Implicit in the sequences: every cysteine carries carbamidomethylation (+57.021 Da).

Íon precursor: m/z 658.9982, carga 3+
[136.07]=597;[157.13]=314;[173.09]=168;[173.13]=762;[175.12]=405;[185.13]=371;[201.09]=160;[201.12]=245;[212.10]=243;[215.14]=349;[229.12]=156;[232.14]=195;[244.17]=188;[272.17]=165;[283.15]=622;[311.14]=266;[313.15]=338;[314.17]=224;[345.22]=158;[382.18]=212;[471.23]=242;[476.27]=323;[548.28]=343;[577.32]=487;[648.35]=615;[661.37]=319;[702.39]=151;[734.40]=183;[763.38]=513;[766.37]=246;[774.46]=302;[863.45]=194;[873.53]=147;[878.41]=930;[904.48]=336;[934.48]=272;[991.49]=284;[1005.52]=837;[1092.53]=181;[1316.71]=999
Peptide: SIPNTPTTATLDDATMIGR, probability 99%
Mods: none
Error: -0.0 ppm
Share of listed intensity explained: 39%
Cleavages seen: 11 of 18
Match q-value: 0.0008
Protein match: Acetyltransferase (GNAT) family protein (SRIMR7_01950, A0ABY3YSF8)
Residues: 5-23
Measured neutral mass: 1973.973 Da
Residues the ladder does not order: S1-I2, P3-A9
Peaks accounted for:
  878.41 y8
  173.13 a2
  648.35 y6
  763.38 y7
  577.32 y5
  175.12 y1
  313.15 PNT internal
  476.27 y4
  991.49 y9
  201.12 b2
  232.14 y2
  1092.53 y10
  345.22 y3

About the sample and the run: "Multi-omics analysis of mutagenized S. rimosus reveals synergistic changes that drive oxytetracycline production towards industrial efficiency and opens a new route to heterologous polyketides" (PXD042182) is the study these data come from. Source species: Streptomyces rimosus subsp. rimosus. Sample details: material: cells. The protein sample was treated with trypsin for digestion. Data were collected on Q Exactive HF. These are deconvoluted peaks, so an ion of higher charge, the precursor included, can appear at its 1+ m/z.